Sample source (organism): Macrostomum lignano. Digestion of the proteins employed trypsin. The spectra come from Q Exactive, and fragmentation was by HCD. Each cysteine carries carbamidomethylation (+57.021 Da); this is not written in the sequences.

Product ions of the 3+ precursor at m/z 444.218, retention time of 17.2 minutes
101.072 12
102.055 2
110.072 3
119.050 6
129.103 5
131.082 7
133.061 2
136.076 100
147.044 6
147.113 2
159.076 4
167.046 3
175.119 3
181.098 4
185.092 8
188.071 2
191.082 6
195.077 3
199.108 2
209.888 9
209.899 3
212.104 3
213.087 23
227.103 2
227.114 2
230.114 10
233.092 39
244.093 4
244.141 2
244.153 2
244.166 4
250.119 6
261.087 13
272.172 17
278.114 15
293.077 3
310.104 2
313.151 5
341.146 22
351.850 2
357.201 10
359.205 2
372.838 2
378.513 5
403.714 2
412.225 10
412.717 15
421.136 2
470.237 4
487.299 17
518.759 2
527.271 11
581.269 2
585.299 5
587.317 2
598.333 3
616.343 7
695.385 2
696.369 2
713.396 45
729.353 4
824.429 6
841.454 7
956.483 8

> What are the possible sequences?
YNPDQPESRPK, probability 99%

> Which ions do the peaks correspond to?
immonium Q 101.072 | immonium E 102.055 | y1-18 129.103 | immonium Y 136.076 | y1 147.113 | PD-28 internal 185.092 | PE-28 internal 199.108 | NP internal 212.104 | PD internal 213.087 | PE internal 227.103 | DQ internal 244.093 | SR internal 244.141 | y4(2+) 244.153 | y2 244.166 | a2 250.119 | b2-17 261.087 | b2 278.114 | PDQ internal 341.146 | y9(3+) 351.850 | y6(2+) 357.201 | y7-18(2+) 412.225 | y7-17(2+) 412.717 | PESR internal 470.237 | y4 487.299 | y9-17(2+) 518.759 | y9(2+) 527.271 | y5-18 598.333 | y5 616.343 | y6-18 695.385 | y6-17 696.369 | y6 713.396 | y7-17 824.429 | y7 841.454 | y8 956.483